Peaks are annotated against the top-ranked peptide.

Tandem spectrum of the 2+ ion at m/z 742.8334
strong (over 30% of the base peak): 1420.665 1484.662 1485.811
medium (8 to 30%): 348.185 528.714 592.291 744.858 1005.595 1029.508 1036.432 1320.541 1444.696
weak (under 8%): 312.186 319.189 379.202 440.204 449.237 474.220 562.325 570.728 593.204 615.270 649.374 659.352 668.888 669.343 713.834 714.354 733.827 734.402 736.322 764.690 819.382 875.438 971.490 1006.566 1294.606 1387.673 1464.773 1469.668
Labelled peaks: y3 +SNK (348.185) | y4 +T (449.237) | y5 +I (562.325) | y9 (1029.508) | b4 (593.204) | b8 (1036.432) | y8-17 (875.438) | b11-18 (1320.541) | precursor-18^2 (733.827) | precursor (1484.662)
Best match: (+42.01)-M(+15.99)EHHC(+57.02)GLITSNK
Conf.: 90%
Elemental formula: C60H97N19O21S2; Monoisotopic mass: 1483.6548 Da; Matched intensity: 41%; Bonds covered: 5 of 11; Organism: Mus musculus; Neutral mass: 1483.652 Da

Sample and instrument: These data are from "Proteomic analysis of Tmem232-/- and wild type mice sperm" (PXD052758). The sample was prepared from Mus musculus. Sperm lysed in 8 M urea with protease inhibitors, sonicated, BCA-quantified, trypsin-digested, TMT-labelled; UPLC coupled to timsTOF Pro; MaxQuant search against UniProt mouse. Recorded for this sample: material: sperm from caudal epididymis; time: 8 weeks old; multiplexed genotypes: Tmem232 knockout and wild type. Proteins were digested with trypsin. Analysis was carried out on timsTOF Pro. Fragments with a clear isotope pattern were recalculated as singly charged ions.